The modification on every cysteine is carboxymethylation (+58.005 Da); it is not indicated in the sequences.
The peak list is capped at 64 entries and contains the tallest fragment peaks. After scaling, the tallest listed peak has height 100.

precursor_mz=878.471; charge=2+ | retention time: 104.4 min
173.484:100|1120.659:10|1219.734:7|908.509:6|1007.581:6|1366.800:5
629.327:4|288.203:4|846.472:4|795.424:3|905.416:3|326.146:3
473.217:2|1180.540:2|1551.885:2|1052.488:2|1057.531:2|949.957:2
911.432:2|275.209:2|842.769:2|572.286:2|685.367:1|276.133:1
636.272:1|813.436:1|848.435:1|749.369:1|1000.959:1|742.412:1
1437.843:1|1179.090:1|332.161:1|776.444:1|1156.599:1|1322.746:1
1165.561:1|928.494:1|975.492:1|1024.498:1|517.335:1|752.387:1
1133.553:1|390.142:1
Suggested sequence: GM(ox)GGAFVLVLYDELKK, 0.50 or GM(ox)GGAFVLVLYDEIKK, 0.50
Leucine and isoleucine cannot be told apart here.
Measured neutral mass: 1754.927 Da
Identified fragments for the first candidate:
173.484:100 = ?|1120.659:10 = y9|1219.734:7 = y10|908.509:6 = y7|1007.581:6 = y8|1366.800:5 = y11
629.327:4 = ?|288.203:4 = ?|846.472:4 = parent-CH4SO++|795.424:3 = y6|905.416:3 = ?|326.146:3 = b5-CH4SO
473.217:2 = b6-CH4SO|1180.540:2 = ?|1551.885:2 = y14|1052.488:2 = ?|1057.531:2 = ?|949.957:2 = ?
911.432:2 = ?|275.209:2 = y2|842.769:2 = ?|572.286:2 = b7-CH4SO|685.367:1 = b8-CH4SO|276.133:1 = int. GAF
636.272:1 = b7|813.436:1 = ?|848.435:1 = b9|749.369:1 = b8|1000.959:1 = ?|742.412:1 = ?
1437.843:1 = y12|1179.090:1 = ?|332.161:1 = ?|776.444:1 = y14++|1156.599:1 = ?|1322.746:1 = ?
1165.561:1 = ?|928.494:1 = ?|975.492:1 = ?|1024.498:1 = ?|517.335:1 = y4|752.387:1 = ?
1133.553:1 = ?|390.142:1 = b5

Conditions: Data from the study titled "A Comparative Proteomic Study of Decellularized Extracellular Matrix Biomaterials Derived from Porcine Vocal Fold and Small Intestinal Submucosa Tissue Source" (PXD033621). Organism: Sus scrofa. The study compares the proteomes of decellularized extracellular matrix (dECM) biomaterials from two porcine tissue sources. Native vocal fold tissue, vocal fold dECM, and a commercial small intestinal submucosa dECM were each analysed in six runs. Sample conditions: material: vocal fold; treatment: native (not decellularized). Proteins were digested with trypsin. The instrument used was Orbitrap Fusion.